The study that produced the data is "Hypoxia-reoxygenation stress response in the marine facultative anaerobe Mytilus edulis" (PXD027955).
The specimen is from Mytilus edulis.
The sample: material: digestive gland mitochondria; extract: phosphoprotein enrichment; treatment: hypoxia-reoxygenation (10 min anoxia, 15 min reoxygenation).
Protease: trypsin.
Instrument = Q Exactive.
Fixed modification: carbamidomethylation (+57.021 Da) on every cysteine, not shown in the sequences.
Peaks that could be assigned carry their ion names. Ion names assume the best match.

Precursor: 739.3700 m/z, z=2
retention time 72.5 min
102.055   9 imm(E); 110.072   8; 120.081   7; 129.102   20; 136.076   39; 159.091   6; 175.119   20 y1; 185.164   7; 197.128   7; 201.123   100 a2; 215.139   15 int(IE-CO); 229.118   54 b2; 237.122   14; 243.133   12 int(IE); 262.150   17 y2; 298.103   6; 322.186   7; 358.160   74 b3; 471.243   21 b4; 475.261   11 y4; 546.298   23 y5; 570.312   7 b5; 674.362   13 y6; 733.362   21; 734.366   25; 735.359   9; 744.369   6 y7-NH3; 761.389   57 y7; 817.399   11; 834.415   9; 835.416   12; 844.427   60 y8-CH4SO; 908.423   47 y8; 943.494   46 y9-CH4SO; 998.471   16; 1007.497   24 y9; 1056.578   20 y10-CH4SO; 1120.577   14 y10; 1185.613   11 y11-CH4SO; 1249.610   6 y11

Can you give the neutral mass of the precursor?
The value is 1476.725 Da, the product of (m/z − 1.00728) and 2.

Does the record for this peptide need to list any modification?
Yes, the peptide bears oxidation on M6.

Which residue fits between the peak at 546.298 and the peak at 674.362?
With a residue mass of 128.059, glutamine (Q) matches the gap of 128.064.

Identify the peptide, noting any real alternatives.
DIELVM[+15.9949]SQANVSR, probability 99%

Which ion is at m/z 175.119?
The signal at m/z 175.119 corresponds to y1, namely the last residue (R), charge 1+.

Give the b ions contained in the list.
b2, b3, b4 and b5.

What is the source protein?
EGD2 (MEDL_24135, A0A8S3RTF5), residues 243 to 255.

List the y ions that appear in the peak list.
y1, y2, y4, y5, y6, y7, y8, y9, y10 and y11.